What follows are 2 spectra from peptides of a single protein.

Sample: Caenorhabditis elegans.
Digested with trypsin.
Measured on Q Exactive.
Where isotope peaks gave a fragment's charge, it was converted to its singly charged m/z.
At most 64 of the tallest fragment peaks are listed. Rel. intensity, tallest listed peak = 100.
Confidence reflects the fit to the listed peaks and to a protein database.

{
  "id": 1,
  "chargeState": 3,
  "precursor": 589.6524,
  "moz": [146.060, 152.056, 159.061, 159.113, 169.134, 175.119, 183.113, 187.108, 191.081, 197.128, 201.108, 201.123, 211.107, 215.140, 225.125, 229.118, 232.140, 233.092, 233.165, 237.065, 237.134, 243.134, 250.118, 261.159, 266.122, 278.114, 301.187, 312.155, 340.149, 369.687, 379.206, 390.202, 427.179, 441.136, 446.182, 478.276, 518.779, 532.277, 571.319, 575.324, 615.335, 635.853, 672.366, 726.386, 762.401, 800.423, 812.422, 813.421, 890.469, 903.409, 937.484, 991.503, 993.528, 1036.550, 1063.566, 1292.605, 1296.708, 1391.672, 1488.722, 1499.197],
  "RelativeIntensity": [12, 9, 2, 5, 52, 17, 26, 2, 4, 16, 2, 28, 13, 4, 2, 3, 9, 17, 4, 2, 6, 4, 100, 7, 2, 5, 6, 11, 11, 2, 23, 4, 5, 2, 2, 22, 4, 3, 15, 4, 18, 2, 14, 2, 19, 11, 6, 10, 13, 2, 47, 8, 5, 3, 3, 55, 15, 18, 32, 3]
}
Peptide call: EVELFIVHQTPGIER
Reliability: 0.99
Peaks accounted for:
- 175.119: y1
- 201.123: a2
- 211.107: b2-H2O
- 229.118: b2
- 340.149: b3-H2O
- 390.202: internal-ELF
- 478.276: internal-IVHQ
- 518.779: y9^2+
- 571.319: y5
- 575.324: y10^2+
- 672.366: y6
- 800.423: y7
- 937.484: y8
- 1036.550: y9
- 1296.708: y11

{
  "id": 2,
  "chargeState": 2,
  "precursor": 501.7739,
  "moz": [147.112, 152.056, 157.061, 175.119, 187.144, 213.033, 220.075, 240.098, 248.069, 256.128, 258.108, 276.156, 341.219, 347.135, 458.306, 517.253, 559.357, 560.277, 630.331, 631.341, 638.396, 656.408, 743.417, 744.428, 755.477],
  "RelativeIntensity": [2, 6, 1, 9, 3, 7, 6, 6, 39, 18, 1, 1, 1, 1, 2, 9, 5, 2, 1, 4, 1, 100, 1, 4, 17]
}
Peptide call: SC(+57.02)VPTGLLR
Reliability: 0.99
Peaks accounted for:
- 175.119: y1
- 220.075: a2
- 248.069: b2
- 256.128: internal-PTG
- 347.135: b3
- 458.306: y4
- 559.357: y5
- 638.396: y6-H2O
- 656.408: y6
- 755.477: y7

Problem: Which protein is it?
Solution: DNA-directed RNA polymerase subunit (rpoa-1, G5ED21).